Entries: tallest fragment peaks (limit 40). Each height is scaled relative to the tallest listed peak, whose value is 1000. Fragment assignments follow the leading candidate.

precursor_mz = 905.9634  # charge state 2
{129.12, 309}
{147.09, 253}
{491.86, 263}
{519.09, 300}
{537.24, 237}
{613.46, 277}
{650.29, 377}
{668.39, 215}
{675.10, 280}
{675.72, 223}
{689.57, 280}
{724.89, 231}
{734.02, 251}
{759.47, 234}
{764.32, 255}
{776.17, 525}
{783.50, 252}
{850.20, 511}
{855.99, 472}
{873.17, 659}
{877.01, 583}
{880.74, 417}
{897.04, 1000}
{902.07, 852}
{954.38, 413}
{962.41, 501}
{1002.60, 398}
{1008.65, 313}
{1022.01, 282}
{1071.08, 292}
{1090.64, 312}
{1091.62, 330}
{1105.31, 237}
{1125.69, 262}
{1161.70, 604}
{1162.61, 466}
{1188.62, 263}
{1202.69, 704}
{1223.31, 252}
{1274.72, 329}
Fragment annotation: 897.04 = prec-18^2, 1161.70 = y11, 850.20 = b9, 1162.61 = y11 M+1, 650.29 = b7, 1274.72 = y12, 1090.64 = y10, 129.12 = y1-18, 147.09 = y1, 783.50 = y15^2, 537.24 = b6
Rank 1: TGSYGALAEISASKEAQK
Confidence in the match: good, 90%
PTMs: none
Monoisotopic mass: 1809.9109 Da
Share of listed intensity explained: 31%
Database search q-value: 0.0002
Protein's organism: Mus musculus
Observed mass: 1809.912 Da
Residues whose order the peaks leave open: T1-S3, Y4-A6, I10-Q17

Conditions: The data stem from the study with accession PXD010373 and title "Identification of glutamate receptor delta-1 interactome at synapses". The sample was taken from Mus musculus. The sample: strain: Swiss; material: brain synaptic membrane fraction; time: postnatal day 15; extract: immunoprecipitation, on-bead tryptic digest. Proteins were digested with trypsin. MS2 spectra: HCD, acquired on Orbitrap Fusion Lumos. Fragments were measured at unit resolution, so match them within 0.5 m/z.